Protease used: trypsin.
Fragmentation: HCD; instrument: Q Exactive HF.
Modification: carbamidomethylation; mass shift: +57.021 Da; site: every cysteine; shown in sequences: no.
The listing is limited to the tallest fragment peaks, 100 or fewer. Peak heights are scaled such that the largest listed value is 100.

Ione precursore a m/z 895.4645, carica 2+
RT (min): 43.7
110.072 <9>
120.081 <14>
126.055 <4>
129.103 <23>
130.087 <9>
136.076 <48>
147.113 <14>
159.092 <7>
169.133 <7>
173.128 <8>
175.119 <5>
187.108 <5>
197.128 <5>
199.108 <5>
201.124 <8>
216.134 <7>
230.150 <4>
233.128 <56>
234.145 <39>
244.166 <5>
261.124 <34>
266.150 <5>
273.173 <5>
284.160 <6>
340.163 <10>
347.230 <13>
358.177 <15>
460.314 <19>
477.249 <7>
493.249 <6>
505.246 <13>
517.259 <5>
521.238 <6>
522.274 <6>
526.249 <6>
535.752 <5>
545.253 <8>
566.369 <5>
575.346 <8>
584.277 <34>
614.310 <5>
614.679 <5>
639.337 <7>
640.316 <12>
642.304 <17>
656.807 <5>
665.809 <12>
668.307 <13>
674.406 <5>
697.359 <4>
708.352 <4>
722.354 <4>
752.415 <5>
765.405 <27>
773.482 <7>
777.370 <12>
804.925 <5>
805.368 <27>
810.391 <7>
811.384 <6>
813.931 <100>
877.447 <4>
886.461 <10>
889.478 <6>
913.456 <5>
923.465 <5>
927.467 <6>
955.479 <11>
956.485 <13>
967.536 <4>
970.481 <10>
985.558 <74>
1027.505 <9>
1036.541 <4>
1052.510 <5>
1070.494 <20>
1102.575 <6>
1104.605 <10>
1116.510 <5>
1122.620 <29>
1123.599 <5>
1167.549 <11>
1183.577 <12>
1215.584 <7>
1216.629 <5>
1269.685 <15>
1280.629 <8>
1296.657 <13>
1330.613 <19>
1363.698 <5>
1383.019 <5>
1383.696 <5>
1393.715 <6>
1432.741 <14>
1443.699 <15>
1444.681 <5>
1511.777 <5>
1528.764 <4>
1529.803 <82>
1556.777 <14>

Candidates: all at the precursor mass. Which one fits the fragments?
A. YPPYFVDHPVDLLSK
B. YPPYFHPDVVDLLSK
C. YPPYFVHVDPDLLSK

B, that is, YPPYFHPDVVDLLSK. Number of matched b and y ions: 23 for A, 26 for B and 21 for C.

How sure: 0.99
Identified fragments: 147.113 y1 | 234.145 y2 | 347.230 y3 | 460.314 y4 | 575.346 y5 | 674.406 y6 | 773.482 y7 | 985.558 y9 | 1122.620 y10 | 1269.685 y11 | 1432.741 y12 | 1529.803 y13 | 765.405 y13^2 | 813.931 y14^2 | 261.124 b2 | 358.177 b3 | 521.238 b4 | 668.307 b5 | 805.368 b6 | 1116.510 b9 | 1215.584 b10 | 1330.613 b11 | 665.809 b11^2 | 1443.699 b12 | 722.354 b12^2 | 1556.777 b13 | 129.103 y1-18 | 130.087 y1-17 | 216.134 y2-18 | 1104.605 y10-18 | 804.925 y14-18^2 | 340.163 b3-18 | 656.807 b11-18^2 | 233.128 a2 | 493.249 a4 | 640.316 a5 | 777.370 a6 | 886.461 precursor-18^2 | 173.128 internal LS-28 | 201.124 internal LS | 505.246 internal PPYF | 526.249 internal PDVVD | 545.253 internal PYFH | 639.337 internal PDVVDL | 642.304 internal PPYFH | 110.072 imm(H) | 120.081 imm(F) | 136.076 imm(Y)